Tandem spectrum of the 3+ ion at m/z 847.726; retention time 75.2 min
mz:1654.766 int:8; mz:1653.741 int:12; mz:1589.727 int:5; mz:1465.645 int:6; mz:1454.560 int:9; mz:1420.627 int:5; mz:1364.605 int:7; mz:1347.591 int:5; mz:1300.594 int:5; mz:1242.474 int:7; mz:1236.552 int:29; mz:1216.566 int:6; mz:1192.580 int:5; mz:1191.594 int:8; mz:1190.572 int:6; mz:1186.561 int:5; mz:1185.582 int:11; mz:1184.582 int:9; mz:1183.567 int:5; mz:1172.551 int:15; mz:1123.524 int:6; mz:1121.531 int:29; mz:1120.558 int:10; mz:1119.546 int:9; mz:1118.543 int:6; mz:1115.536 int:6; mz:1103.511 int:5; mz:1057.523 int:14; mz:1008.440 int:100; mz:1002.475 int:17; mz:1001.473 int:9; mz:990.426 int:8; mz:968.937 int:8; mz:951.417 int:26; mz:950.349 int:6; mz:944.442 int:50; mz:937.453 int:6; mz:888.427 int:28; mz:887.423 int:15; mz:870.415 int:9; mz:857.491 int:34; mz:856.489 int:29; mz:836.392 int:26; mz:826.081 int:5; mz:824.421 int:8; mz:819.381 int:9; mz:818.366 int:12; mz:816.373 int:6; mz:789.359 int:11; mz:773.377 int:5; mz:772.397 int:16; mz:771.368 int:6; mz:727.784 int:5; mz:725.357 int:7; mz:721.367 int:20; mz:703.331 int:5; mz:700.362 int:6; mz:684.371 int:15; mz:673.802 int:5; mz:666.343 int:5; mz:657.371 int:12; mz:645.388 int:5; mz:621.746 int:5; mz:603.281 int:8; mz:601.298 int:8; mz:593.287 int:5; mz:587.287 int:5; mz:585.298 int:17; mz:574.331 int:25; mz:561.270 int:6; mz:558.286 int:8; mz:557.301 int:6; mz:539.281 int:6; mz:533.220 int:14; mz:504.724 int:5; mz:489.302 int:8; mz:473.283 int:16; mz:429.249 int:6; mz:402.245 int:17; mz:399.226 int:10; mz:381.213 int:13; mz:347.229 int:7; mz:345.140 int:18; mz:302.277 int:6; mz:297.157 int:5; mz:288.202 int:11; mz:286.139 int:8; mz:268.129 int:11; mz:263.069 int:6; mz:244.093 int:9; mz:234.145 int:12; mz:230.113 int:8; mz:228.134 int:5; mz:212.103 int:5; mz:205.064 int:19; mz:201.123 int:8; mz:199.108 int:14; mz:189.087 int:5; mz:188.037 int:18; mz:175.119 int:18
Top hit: GM[+15.9949]PTSLWVSTTQDLGDDM[+15.9949]TANLR [0.99]
PTMs: oxidation on M2 and oxidation on M18; Chemical formula: C105H169N29O40S2; Theoretical neutral mass: 2540.1523 Da; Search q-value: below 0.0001; Protein match: Adhesin domain-containing protein (Esi_0024_0144, D8LJ91); Location: 99-121; Organism: Ectocarpus siliculosus; Neutral mass: 2540.156 Da; Order not fixed by the main ion series: G1-M2, P3-L6, S9-T10
Explained peaks: {"y1": 175.119, "y2": 288.202, "y3": 402.245, "y4": 473.283, "y5": 574.331, "y6": 721.367, "y7": 836.392, "y8": 951.417, "y9": 1008.440, "y9++": 504.724, "y10": 1121.531, "y10++": 561.270, "y11": 1236.552, "y12": 1364.605, "y13": 1465.645, "y15": 1653.741, "b2": 205.064, "b6": 603.281, "b7": 789.359, "b8": 888.427, "y5-NH3": 557.301, "y6-CH4SO": 657.371, "y7-CH4SO": 772.397, "y8-CH4SO": 887.423, "y9-CH4SO": 944.442, "y9-H2O": 990.426, "y10-CH4SO": 1057.523, "y10-H2O": 1103.511, "y11-CH4SO": 1172.551, "y12-NH3": 1347.591, "y12-H2O++": 673.802, "y15-H2O++": 818.366, "b6-CH4SO": 539.281, "b7-CH4SO": 725.357, "b8-H2O": 870.415, "TS internal": 189.087, "PT internal": 199.108, "SL internal": 201.123, "TQ-H2O internal": 212.103, "NL internal": 228.134, "TQ internal": 230.113, "QD internal": 244.093, "DM[+15.9949] internal": 263.069, "PTS-H2O internal": 268.129, "PTS internal": 286.139, "TQD internal": 345.140, "PTSL internal": 399.226, "PTSLWV internal": 684.371}

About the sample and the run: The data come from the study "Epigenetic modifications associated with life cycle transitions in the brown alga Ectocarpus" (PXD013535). Sample: Ectocarpus siliculosus. Proteins were cut into peptides with trypsin. Spectra were recorded on Q Exactive HF-X using HCD fragmentation.